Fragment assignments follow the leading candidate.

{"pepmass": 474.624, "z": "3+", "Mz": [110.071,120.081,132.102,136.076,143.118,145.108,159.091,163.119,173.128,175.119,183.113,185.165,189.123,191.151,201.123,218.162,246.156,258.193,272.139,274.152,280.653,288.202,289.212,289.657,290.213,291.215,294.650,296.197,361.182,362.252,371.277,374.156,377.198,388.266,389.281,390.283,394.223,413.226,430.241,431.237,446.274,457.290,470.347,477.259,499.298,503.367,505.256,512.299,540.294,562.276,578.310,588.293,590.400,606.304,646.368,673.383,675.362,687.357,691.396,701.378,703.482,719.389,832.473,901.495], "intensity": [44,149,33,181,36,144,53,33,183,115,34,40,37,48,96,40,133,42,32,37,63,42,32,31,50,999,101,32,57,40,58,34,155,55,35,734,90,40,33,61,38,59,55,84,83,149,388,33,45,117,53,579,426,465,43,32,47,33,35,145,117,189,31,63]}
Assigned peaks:
291.215,y1
390.283,y2
503.367,y3
590.400,y4
703.482,y5
246.156,b1
377.198,b2
505.256,b3
606.304,b4
719.389,b5
832.473,b6
588.293,b4-H2O
701.378,b5-H2O
901.495,b7-H2O
218.162,a1
477.259,a3
578.310,a4
691.396,a5
173.128,internal LS-CO
183.113,internal LS-H2O
201.123,internal LS
145.108,intact tag
Top candidate: (+144.10)-TMQTLLSLVK(+144.10)
Match probability: 99%
Could also be: none
Modifications: an iTRAQ 4-plex tag on the N-terminus and an iTRAQ 4-plex tag on K10
Formula: C58[13C]6H116N14[15N]2O17S
Theoretical neutral mass: 1420.8567 Da
Explained intensity: 69%
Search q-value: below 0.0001
Observed mass: 1420.850 Da
Order not shown by the fragments: none

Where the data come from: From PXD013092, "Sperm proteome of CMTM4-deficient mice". The material is from Mus musculus. The sample: material: sperm; itraq mix: Cmtm4 knockout and wild type. The protease here was trypsin. Instrument = Q Exactive.